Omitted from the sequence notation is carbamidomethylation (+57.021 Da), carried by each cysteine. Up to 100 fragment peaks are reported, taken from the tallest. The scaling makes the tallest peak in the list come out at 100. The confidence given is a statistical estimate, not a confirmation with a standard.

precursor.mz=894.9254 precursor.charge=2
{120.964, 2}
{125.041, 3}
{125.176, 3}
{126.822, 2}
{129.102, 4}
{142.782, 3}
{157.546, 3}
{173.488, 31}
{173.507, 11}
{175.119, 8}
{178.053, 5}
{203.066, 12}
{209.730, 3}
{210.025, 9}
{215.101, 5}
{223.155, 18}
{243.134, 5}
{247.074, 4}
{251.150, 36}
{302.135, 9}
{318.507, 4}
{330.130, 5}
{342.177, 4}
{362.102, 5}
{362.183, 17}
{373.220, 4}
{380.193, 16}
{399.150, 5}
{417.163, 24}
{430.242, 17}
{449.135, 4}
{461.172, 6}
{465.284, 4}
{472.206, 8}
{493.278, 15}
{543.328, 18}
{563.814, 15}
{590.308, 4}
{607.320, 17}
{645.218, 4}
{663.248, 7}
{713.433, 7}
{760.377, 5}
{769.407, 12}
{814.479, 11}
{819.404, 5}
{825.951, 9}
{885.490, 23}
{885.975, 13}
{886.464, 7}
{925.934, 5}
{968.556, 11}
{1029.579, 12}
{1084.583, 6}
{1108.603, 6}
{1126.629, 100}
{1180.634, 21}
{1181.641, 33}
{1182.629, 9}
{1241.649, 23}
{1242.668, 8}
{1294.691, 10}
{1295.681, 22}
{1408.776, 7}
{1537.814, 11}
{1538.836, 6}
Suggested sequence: SDVDMDPGSATAVLGPTR
Probability: 99%
Modifications: none | Elemental formula: C73H121N21O29S | Monoisotopic mass: 1787.8360 Da | Error: +0.2 ppm | Bonds covered: 12 of 17 | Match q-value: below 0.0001 | Order not shown by the fragments: S1-D2, G8-A10, A12-V13, P16-T17
Fragment matches:
175.119: y1
373.220: y3
430.242: y4
543.328: y5
713.433: y7
814.479: y8
1029.579: y11
1126.629: y12
563.814: y12²⁺
1241.649: y13
203.066: b2
302.135: b3
417.163: b4
1108.603: y12-H2O
399.150: b4-H2O
645.218: b6-H2O
330.130: int DVD
362.102: int DMD
461.172: int DVDM
Apparently also in the isolation window: HLEINPDHSIIETLR, 2+, precursor 893.98. Ions: b2 251.150, b3 380.193, b4 493.278, b5 607.320, b7 819.404, y8 968.556, y10 1180.634

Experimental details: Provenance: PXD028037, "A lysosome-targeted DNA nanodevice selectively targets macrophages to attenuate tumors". organism=Mus musculus. Cleavage enzyme: trypsin. Spectra were acquired by HCD fragmentation; the instrument was Orbitrap Fusion Lumos.